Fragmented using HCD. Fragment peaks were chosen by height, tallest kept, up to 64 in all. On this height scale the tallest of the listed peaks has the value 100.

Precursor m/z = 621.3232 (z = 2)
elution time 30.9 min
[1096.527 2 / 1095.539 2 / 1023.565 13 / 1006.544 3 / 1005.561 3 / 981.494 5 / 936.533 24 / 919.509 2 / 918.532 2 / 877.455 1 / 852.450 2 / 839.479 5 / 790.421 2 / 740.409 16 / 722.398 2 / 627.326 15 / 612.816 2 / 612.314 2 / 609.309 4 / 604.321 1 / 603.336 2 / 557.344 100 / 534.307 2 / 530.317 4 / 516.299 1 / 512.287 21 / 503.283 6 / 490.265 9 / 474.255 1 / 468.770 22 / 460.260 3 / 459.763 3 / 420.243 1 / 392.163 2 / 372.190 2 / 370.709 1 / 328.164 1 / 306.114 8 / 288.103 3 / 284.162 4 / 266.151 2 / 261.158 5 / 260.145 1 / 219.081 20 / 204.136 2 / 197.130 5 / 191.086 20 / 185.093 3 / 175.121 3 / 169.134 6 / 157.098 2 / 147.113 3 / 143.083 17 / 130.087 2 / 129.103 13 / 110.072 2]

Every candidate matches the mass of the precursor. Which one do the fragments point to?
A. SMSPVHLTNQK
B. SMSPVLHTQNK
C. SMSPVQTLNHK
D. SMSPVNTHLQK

Answer: B

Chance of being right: 99%
Fragment assignments:
110.072	Imm-H
129.103	y1-H2O
130.087	y1-NH3
147.113	y1
157.098	internal-SP-CO
169.134	internal-PV-CO
185.093	internal-SP
191.086	a2
197.130	internal-PV
219.081	b2
261.158	y2
266.151	internal-SPV-H2O
284.162	internal-SPV
288.103	b3-H2O
306.114	b3
370.709	y6++
372.190	y3-NH3
420.243	y7++
459.763	y8-H2O++
460.260	y8-NH3++
468.770	y8++
490.265	y4
503.283	y9-H2O++
512.287	y9++
609.309	y5-H2O
612.314	parent-H2O++
612.816	parent-NH3++
627.326	y5
722.398	y6-H2O
740.409	y6
839.479	y7
919.509	y8-NH3
936.533	y8
981.494	b9
1005.561	y9-H2O
1006.544	y9-NH3
1023.565	y9
1095.539	b10